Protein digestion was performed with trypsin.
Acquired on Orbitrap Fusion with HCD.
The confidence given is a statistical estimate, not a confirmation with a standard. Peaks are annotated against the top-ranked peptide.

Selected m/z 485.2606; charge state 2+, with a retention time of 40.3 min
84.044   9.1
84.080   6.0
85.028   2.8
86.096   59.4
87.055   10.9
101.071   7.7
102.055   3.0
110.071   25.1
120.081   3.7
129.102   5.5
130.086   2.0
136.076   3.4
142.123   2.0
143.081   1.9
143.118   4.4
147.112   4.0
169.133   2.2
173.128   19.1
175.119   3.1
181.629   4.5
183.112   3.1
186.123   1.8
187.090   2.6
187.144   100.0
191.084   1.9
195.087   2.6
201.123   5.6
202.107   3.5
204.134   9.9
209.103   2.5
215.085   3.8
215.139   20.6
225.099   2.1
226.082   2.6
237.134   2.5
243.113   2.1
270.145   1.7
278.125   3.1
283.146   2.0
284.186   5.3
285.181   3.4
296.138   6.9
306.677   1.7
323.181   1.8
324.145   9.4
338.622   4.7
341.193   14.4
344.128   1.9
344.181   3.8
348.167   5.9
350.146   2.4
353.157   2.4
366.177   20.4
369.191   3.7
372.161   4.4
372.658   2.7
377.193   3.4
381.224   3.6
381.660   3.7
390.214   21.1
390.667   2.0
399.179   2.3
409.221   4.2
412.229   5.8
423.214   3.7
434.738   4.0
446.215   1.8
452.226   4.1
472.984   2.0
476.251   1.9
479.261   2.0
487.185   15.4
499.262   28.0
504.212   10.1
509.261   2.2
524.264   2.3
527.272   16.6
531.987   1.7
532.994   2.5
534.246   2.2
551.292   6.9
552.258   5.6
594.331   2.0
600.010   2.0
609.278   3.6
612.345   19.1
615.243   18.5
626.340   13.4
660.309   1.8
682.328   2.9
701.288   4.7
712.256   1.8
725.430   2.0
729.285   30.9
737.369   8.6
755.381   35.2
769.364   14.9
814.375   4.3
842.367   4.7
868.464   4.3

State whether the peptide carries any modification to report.
No, none.

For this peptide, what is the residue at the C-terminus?
That is lysine (K).

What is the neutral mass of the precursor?
968.507 Da = 2 × (m/z − 1.00728).

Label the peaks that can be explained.
imm. E-18 at 84.04, imm. K-17 at 84.08, imm. L/I at 86.10, imm. E at 102.06, imm. H at 110.07, y1-18 at 129.10, y1-17 at 130.09, y1 at 147.11, y2-18 at 186.12, a2 at 187.14, y2 at 204.13, b2 at 215.14, internal VH at 237.13, internal HW at 324.15, b3 at 344.18, internal EVH-18 at 348.17, internal EVH at 366.18, y6-18^2 at 369.19, y3 at 390.21, internal VHW at 423.21, y7^2 at 434.74, precursor-18^2 at 476.25, internal LEVH at 479.26, y4-18 at 509.26, y4 at 527.27, internal EVHW at 552.26, y5 at 626.34, y6-18 at 737.37, y6 at 755.38, y7 at 868.46

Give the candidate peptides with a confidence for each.
TLEVHWGK 0.99

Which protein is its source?
Superoxide dismutase [Fe] 3, chloroplastic (FSD3, Q9FMX0), residues 70 to 77 (other genes whose proteins hold it: 2).

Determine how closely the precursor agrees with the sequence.
Expected m/z 485.2613; deviation -1.4 ppm.

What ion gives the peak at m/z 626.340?
The peak at m/z 626.340 is assigned to y5, which represents the last 5 residues (VHWGK), charge 1+.